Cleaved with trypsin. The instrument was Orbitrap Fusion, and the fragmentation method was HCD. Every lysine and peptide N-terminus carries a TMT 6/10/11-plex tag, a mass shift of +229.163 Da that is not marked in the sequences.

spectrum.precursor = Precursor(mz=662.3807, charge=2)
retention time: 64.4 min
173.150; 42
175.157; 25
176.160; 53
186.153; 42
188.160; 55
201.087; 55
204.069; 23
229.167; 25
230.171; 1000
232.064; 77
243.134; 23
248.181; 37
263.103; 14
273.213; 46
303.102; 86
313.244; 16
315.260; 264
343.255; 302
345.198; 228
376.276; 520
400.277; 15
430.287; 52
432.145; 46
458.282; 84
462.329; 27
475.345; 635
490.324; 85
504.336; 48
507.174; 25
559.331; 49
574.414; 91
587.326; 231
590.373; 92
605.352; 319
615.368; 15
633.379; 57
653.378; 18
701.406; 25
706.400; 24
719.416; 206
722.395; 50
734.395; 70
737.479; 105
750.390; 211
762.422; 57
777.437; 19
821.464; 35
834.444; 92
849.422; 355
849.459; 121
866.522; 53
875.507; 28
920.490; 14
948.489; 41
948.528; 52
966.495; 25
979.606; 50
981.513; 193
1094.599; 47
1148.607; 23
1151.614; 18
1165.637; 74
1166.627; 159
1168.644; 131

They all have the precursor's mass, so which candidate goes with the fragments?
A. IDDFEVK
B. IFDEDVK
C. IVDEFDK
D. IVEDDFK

Best fit: B

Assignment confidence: firm, 99%
Fragment annotation:
230.171	whole tag
475.345	y2
376.276	y1
849.422	b5
605.352	b3
343.255	b1
315.260	a1
719.416	y4
981.513	y6
590.373	y3
834.444	y5
490.324	b2
734.395	b4
948.489	b6
462.329	a2
701.406	y4-18
507.174	internal-FDED
706.400	a4
653.378	prec-18^2+
263.103	internal-FD
920.490	a6